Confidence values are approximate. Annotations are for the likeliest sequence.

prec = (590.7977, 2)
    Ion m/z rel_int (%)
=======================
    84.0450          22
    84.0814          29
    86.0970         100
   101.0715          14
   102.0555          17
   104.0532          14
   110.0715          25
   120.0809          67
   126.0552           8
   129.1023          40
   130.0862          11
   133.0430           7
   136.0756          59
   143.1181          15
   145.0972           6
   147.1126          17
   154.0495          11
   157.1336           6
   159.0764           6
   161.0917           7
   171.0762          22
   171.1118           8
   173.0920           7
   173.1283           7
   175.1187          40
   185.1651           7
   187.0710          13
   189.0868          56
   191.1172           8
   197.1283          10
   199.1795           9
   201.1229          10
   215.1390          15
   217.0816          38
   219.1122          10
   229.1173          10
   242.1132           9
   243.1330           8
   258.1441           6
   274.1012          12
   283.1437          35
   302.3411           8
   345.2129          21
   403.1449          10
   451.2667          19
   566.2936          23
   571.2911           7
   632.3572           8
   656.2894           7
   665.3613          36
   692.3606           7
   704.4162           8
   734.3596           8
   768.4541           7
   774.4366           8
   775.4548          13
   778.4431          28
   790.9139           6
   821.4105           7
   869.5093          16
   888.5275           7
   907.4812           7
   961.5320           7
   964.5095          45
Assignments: {"immonium E-H2O": 84.05, "immonium L/I": 86.10, "immonium E": 102.06, "immonium Y": 136.08, "internal EG-CO": 159.08, "y1": 175.12, "internal EG": 187.07, "a2": 189.09, "internal DL-CO": 201.12, "internal EI-CO": 215.14, "b2": 217.08, "internal DL": 229.12, "internal EI": 243.13, "b3": 274.10, "b4": 403.14, "y3": 451.27, "y4": 566.29, "y5": 665.36, "y6": 778.44, "y7": 907.48, "y8": 964.51}
Putative peptide: SEGEIVDLYR
How sure: high, 99%
Elemental formula: C51H81N13O19
Matched intensity: 51%
Bond coverage: 7 of 9
Residues whose order the peaks leave open: S1-E2, L8-Y9

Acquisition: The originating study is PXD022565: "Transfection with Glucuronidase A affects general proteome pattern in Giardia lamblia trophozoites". Organism(s): Giardia duodenalis assemblage B. Recorded for this sample: strain: WBC6; material: trophozoites; genotype: wild type (untransfected); medium: modified TYI-S-33. enzyme=trypsin. Setup: Q Exactive HF, HCD.